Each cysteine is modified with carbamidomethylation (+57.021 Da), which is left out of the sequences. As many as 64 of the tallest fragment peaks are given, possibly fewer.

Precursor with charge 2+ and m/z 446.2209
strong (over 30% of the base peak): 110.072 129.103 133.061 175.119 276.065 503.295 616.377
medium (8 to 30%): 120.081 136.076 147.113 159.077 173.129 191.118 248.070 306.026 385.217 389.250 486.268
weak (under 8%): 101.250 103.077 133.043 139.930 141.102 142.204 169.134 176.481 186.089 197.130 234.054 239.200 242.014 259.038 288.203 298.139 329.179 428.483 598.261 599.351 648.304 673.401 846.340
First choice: DCINTIR [99%]
Modifications: only the fixed ones; Monoisotopic mass: 890.4280 Da; Residues whose order the peaks leave open: D1-C2
Peaks accounted for: [(133.04, "C(cam) immonium"), (175.12, "y1"), (248.07, "a2"), (276.07, "b2"), (288.20, "y2"), (389.25, "y3"), (486.27, "y4-NH3"), (503.30, "y4"), (599.35, "y5-NH3"), (616.38, "y5")]

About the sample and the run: Sample: Homo sapiens. Sample details: run type: fraction series; material: kidney cortex biopsy, pooled; fraction: gel slice 15. Enzymatic digestion was performed using trypsin. Measurements were performed with Q Exactive HF as the instrument.